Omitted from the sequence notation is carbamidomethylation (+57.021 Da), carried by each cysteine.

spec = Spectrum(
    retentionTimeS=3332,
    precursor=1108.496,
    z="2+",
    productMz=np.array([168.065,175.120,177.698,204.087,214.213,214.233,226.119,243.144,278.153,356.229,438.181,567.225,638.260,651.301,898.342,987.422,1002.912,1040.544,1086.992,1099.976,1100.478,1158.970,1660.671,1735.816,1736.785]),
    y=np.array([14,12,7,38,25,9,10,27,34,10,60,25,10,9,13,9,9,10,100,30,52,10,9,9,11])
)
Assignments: [(278.153, "y2 +MK"), (438.181, "y3 +C"), (567.225, "y4 +E"), (638.260, "y5 +A"), (898.342, "y7 +EM"), (1660.671, "y13"), (987.422, "y16^2+ +LAE"), (243.144, "b2 +AK[Carbamyl]"), (356.229, "b3 +L"), (1040.544, "b9"), (226.119, "b2-NH3"), (651.301, "b11-NH3^2+"), (1099.976, "parent-NH3^2+"), (1100.478, "parent-NH3^2+ 13C")]
Top hit: AK[Carbamyl]LAEQAERYDEMAECMK [70%] / [Carbamyl]-AKLAEQAERYDEMAECMK [20%]
The fragments leave the site open.
Protein: 14-3-3 domain-containing protein (DPMN_062437, A0A9D4C8W1); Location: 12-29; Observed mass: 2214.977 Da

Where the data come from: This one is from Dreissena polymorpha. Digestion protease: trypsin. Acquisition was done on Q Exactive HF.